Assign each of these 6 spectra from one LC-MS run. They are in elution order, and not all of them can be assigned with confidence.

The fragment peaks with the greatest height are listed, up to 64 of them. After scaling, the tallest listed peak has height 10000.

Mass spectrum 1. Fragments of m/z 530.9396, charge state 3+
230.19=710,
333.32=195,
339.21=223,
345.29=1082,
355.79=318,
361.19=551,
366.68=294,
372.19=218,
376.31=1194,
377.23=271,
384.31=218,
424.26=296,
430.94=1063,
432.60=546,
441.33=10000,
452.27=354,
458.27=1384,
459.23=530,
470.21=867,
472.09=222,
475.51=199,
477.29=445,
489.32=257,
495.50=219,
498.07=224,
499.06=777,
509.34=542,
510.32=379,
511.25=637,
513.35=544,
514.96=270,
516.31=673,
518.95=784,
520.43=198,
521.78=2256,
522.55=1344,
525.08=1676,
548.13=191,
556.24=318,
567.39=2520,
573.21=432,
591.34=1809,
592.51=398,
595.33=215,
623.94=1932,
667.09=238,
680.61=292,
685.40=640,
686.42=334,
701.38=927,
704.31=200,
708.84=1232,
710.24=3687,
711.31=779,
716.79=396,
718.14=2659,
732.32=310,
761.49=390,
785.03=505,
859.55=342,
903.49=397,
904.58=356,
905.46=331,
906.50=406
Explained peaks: no ion series assigned
Ranked matches: unidentified

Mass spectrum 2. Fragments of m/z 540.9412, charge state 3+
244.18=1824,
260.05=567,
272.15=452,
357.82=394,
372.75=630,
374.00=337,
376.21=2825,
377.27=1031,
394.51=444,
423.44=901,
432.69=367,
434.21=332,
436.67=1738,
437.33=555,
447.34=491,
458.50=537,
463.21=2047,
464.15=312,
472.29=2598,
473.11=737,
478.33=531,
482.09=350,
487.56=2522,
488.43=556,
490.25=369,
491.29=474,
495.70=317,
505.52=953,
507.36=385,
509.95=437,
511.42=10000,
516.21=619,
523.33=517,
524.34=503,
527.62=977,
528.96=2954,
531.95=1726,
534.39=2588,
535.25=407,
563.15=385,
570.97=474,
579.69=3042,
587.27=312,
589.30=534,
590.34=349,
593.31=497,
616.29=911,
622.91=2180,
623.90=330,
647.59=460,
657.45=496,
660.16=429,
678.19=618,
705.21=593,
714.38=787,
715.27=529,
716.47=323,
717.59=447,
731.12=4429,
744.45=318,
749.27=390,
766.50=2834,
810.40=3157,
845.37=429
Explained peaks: 463.21 is b6-H2O²⁺, 472.29 is b6²⁺, 528.96 is b7²⁺, 616.29 is b3, 678.19 is y6, 731.12 is b10²⁺, 744.45 is b4, 749.27 is y7, 766.50 is b11²⁺
Ranked matches:
1. [TMT6plex]-EEQQQALEQFAA (high, 90%)
PTMs: a TMT 6/10/11-plex tag on the N-terminus | Calculated monoisotopic mass: 1619.7994 Da | Matched intensity: 24% | Protein match: Band 4.1-like protein 3 (EPB41L3, Q9Y2J2)

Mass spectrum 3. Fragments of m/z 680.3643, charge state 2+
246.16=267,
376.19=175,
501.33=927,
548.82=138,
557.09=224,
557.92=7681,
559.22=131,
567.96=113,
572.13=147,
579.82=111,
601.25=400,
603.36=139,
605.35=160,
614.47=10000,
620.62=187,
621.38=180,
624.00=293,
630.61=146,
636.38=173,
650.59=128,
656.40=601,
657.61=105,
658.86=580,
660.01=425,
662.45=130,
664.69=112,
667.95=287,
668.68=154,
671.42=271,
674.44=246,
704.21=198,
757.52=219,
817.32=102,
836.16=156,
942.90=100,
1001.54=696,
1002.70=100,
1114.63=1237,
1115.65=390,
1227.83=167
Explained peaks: 246.16 is y2, 501.33 is b7²⁺, 656.40 is b4, 671.42 is parent-H2O²⁺, 757.52 is b5, 1001.54 is b7, 1002.70 is b7 isotope, 1114.63 is b8, 1115.65 is b8 isotope
Ranked matches:
1. [TMT6plex]-DPTLTDELLN (high, 90%)
PTMs: a TMT 6/10/11-plex tag on the N-terminus | Calculated monoisotopic mass: 1358.7132 Da | Matched intensity: 17% | Protein match: Acetyl-CoA carboxylase 1 (ACACA, Q13085)

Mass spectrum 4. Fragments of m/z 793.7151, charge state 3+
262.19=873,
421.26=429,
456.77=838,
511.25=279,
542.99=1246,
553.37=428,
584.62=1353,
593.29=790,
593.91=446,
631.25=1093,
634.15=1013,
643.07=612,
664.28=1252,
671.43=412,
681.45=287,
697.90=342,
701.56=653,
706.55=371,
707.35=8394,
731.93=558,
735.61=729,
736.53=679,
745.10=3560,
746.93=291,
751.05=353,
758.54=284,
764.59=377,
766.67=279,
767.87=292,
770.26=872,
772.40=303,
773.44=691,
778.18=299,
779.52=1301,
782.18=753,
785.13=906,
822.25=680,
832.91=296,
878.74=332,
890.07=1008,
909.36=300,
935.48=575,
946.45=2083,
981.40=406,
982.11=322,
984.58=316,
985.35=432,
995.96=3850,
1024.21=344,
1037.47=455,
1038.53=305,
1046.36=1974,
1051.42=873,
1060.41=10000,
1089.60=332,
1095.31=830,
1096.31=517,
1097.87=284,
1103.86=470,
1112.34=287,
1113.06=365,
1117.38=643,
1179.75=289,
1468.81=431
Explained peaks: 421.26 is b5²⁺, 456.77 is b6²⁺, 511.25 is y4, 542.99 is b8²⁺, 553.37 is b3, 593.29 is b9²⁺, 643.07 is b10²⁺, 671.43 is b11²⁺, 764.59 is b13²⁺, 909.36 is y8, 984.58 is b17²⁺, 1051.42 is b18-H2O²⁺ or b18-NH3²⁺, 1060.41 is b18²⁺, 1095.31 is y10, 1096.31 is y10 isotope
Ranked matches:
1. [TMT6plex]-SVHC[Carbamidomethyl]QAGDTVGEGDLLVELE with a sodium ion in place of a proton (+21.982 Da); the site is not settled (high, 90%)
Protein match: Propionyl-CoA carboxylase alpha chain, mitochondrial (PCCA, P05165)

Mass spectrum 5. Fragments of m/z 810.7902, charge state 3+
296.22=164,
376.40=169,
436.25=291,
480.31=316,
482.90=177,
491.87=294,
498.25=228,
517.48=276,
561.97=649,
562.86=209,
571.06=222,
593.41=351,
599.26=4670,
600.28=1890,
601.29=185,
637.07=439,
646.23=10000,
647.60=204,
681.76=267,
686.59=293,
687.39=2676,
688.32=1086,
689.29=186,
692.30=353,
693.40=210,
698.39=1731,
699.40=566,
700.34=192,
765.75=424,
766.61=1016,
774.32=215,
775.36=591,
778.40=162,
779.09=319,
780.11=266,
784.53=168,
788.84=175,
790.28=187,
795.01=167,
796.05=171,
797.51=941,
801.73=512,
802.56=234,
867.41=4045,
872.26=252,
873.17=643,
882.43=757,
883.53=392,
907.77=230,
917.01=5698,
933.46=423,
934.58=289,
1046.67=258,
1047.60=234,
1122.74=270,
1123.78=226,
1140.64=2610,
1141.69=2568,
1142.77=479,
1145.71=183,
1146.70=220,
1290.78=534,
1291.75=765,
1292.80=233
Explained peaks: 599.26 is y7, 600.28 is y7 isotope, 646.23 is y14²⁺, 687.39 is b5, 688.32 is b5 isotope, 698.39 is y8, 699.40 is y8 isotope, 867.41 is b16²⁺, 882.43 is y10, 883.53 is y10 isotope, 917.01 is b17²⁺, 1140.64 is b10, 1290.78 is y14
Ranked matches:
1. [TMT6plex]-SGALEPPTSAPPTLALVPGGAAAR (high, 90%)
PTMs: a TMT 6/10/11-plex tag on the N-terminus | Calculated monoisotopic mass: 2429.3481 Da | Matched intensity: 66% | Protein match: Leucine-rich repeat and fibronectin type III domain-containing protein 1 (LRFN1, Q9P244)

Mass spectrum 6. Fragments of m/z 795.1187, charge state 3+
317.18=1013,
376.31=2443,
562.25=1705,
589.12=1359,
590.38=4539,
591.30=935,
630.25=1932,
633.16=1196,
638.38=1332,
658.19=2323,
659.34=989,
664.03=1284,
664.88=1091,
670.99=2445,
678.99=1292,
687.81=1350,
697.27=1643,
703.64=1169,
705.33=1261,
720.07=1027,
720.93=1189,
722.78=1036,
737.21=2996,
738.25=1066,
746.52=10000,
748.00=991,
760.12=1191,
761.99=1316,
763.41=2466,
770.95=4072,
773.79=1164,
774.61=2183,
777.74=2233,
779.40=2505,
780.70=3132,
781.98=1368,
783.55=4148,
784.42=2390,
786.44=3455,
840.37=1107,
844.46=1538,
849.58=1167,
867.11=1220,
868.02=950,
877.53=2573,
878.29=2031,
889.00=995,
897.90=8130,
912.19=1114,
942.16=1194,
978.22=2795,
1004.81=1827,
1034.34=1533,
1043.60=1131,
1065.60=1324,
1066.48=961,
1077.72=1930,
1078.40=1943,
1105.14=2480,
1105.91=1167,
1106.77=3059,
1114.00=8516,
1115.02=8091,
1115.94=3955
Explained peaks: no ion series assigned
Ranked matches: none found

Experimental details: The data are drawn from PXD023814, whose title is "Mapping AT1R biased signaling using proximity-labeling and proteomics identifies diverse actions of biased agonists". organism=Homo sapiens. Protease for the digest: trypsin. Precursor fragmentation: CID. Fragments were measured at unit resolution, so match them within 0.5 m/z.